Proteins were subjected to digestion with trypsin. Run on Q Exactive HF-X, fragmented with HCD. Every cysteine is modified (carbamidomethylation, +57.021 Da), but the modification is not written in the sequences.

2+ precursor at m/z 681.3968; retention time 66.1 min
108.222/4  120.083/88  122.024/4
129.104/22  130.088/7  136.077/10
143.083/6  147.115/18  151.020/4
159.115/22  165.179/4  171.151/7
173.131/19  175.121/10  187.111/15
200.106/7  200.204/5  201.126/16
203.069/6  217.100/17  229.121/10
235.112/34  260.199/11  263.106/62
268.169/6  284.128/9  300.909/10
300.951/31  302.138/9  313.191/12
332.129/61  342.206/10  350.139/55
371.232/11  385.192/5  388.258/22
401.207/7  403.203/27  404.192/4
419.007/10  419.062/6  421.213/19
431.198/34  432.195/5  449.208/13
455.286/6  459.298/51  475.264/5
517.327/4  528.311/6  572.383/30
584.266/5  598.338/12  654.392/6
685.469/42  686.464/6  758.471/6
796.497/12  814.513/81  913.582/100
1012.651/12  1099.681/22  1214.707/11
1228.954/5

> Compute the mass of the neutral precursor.
The calculation (m/z − 1.00728) × 2 returns 1360.779 Da.

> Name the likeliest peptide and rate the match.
{"FDSVVELIAQLK": "99%"}

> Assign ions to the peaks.
m/z 120.083: Imm-F
m/z 129.104: y(1)-H2O
m/z 130.088: y(1)-NH3
m/z 147.115: y(1)
m/z 159.115: int SV-CO
m/z 187.111: int SV
m/z 200.106: int AQ
m/z 201.126: int VE-CO
m/z 203.069: int DS
m/z 229.121: int VE
m/z 235.112: a(2)
m/z 260.199: y(2)
m/z 263.106: b(2)
m/z 284.128: int DSV-H2O
m/z 302.138: int DSV
m/z 313.191: int IAQ
m/z 332.129: b(3)-H2O
m/z 342.206: int VEL
m/z 350.139: b(3)
m/z 371.232: y(3)-NH3
m/z 388.258: y(3)
m/z 401.207: int DSVV
m/z 421.213: a(4)
m/z 431.198: b(4)-H2O
m/z 449.208: b(4)
m/z 459.298: y(4)
m/z 572.383: y(5)
m/z 685.469: y(6)
m/z 796.497: y(7)-H2O
m/z 814.513: y(7)
m/z 913.582: y(8)
m/z 1012.651: y(9)
m/z 1099.681: y(10)
m/z 1214.707: y(11)

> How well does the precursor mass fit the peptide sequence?
The m/z calculates to 681.3874, so the error is +13.8 ppm.

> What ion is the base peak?
The ion y(8) accounts for m/z 913.582: the last 8 residues (VELIAQLK), charge 1+.

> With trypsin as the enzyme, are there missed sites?
Zero missed sites.